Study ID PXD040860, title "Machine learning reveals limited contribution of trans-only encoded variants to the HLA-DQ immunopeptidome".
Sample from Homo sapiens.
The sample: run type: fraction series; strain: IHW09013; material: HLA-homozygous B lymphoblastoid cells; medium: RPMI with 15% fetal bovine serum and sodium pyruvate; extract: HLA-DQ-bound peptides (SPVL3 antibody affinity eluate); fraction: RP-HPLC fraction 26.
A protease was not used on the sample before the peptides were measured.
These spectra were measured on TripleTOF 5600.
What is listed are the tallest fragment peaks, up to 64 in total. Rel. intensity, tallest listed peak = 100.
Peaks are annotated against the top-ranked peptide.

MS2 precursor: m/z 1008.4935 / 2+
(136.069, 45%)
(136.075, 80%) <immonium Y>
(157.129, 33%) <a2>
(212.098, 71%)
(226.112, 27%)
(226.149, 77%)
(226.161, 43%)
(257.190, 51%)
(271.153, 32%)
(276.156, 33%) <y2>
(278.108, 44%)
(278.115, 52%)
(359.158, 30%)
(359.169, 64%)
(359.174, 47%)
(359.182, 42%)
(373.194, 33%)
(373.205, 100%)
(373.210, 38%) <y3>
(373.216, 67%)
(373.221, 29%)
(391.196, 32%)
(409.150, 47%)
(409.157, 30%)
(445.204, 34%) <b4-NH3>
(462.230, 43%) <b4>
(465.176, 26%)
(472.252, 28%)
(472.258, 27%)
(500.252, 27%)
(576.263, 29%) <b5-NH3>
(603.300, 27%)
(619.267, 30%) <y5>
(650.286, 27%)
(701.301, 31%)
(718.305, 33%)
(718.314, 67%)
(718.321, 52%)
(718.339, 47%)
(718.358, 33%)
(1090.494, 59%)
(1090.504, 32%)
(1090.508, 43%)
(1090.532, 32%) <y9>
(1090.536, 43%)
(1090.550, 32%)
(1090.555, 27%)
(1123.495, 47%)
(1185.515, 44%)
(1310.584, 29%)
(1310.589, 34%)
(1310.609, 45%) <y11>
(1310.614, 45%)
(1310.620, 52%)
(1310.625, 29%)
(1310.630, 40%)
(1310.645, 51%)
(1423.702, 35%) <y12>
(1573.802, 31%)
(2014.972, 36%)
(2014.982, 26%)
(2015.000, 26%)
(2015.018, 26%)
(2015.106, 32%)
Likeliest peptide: AIYNMIGYPNFIMDPKE (90%)
Modified residues: none
Elemental formula: C93H138N20O26S2
Mass error: +9.5 ppm
Explained intensity: 17%
Bonds covered: 7 of 16
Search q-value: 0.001
From protein: Endothelin-converting enzyme 1 (ECE1, P42892)
Organism: Homo sapiens
Precursor neutral mass: 2014.972 Da